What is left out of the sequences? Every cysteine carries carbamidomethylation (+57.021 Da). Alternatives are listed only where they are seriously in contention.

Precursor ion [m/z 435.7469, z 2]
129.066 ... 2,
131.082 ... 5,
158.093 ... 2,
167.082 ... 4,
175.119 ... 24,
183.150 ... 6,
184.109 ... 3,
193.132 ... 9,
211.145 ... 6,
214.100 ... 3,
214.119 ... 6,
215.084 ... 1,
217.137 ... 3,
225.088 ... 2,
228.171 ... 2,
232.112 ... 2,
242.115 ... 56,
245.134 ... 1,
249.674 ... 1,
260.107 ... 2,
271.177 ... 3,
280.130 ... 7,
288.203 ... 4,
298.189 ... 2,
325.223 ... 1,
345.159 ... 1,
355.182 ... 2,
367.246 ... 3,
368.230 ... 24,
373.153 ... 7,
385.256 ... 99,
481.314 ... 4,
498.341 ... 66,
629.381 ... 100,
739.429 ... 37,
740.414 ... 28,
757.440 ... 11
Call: [Acetyl]-AQMLPIR
Assignment confidence: 95%
Next best: none found
Modifications: acetylation on the N-terminus | Molecular formula: C38H67N11O10S | Theoretical neutral mass: 869.4793 Da | Precursor error: -0.1 ppm | Precursor neutral mass: 869.479 Da | Order not fixed by the main ion series: none
Peaks accounted for:
175.119,y(1) +R
288.203,y(2) +I
385.256,y(3) +P
498.341,y(4) +L
249.674,y(4)++
629.381,y(5) +M
757.440,y(6) +Q
242.115,b(2) +[Acetyl]-AQ
373.153,b(3) +M
158.093,y(1)-NH3
271.177,y(2)-NH3
367.246,y(3)-H2O
368.230,y(3)-NH3
481.314,y(4)-NH3
740.414,y(6)-NH3
225.088,b(2)-NH3
214.119,a(2)
345.159,a(3)
183.150,internal LP-CO
211.145,internal LP
217.137,internal ML-CO
232.112,internal QM-CO
245.134,internal ML
260.107,internal QM

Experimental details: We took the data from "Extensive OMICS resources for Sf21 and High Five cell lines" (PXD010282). Organisms in this study: Spodoptera frugiperda and Trichoplusia ni. The sample: strain: High Five; material: cells; extract: tryptic peptides, high pH reversed-phase prefractionated; method: MaxQuant Andromeda peak list, HCD FTMS. The digestion used trypsin. The software merged each recognised isotope cluster into one peak at charge 1.